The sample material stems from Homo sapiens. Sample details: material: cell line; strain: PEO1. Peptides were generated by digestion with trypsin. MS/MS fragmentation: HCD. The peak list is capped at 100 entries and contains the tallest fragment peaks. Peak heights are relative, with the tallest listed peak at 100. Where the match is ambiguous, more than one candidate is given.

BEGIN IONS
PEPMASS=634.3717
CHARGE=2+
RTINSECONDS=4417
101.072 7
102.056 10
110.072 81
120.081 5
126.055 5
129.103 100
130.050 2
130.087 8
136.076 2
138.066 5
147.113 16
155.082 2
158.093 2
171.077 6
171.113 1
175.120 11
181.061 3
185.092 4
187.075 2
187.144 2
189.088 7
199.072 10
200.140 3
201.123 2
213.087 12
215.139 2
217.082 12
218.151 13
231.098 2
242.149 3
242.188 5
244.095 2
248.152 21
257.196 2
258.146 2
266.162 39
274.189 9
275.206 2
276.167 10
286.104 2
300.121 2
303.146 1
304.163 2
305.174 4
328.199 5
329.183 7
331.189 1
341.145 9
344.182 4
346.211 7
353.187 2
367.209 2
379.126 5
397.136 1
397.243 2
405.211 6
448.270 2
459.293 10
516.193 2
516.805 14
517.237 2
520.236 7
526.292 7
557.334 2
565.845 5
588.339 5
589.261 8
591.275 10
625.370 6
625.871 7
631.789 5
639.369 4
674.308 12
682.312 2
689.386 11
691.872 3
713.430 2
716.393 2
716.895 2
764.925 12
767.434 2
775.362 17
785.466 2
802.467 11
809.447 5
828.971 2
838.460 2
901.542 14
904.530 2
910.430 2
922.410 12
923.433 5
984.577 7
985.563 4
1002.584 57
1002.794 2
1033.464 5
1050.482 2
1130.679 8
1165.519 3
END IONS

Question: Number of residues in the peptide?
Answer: It contains 11 residues.

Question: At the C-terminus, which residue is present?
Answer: That is lysine (K).

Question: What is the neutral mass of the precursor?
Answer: Mass (neutral) 1266.729 Da, computed as (m/z − 1.00728) × 2.

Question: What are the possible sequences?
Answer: {"HKTVLTELQAK": "99%"}

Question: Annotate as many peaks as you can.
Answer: 147.113 y1 | 218.151 y2 | 346.211 y3 | 459.293 y4 | 588.339 y5 | 689.386 y6 | 802.467 y7 | 901.542 y8 | 1002.584 y9 | 1130.679 y10 | 565.845 y10(2+) | 266.162 b2 | 367.209 b3 | 809.447 b7 | 129.103 y1-18 | 130.087 y1-17 | 200.140 y2-18 | 201.123 y2-17 | 328.199 y3-18 | 329.183 y3-17 | 984.577 y9-18 | 985.563 y9-17 | 557.334 y10-17(2+) | 248.152 b2-18 | 448.270 b4-18 | 904.530 b8-18 | 625.370 precursor-18(2+) | 187.144 internal LT-28 | 213.087 internal TE-18 | 215.139 internal LT | 231.098 internal TE | 242.149 internal LQ | 344.182 internal LTE | 101.072 immonium Q | 102.056 immonium E | 110.072 immonium H | 625.871 precursor-18(2+) 13C

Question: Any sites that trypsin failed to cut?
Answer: No cut occurred after K2, so the count is 1.

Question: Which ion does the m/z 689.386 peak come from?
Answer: For m/z 689.386, the assignment is y6: the last 6 residues (TELQAK), charge 1+.

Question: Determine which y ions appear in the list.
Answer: y1, y2, y3, y4, y5, y6, y7, y8, y9 and y10.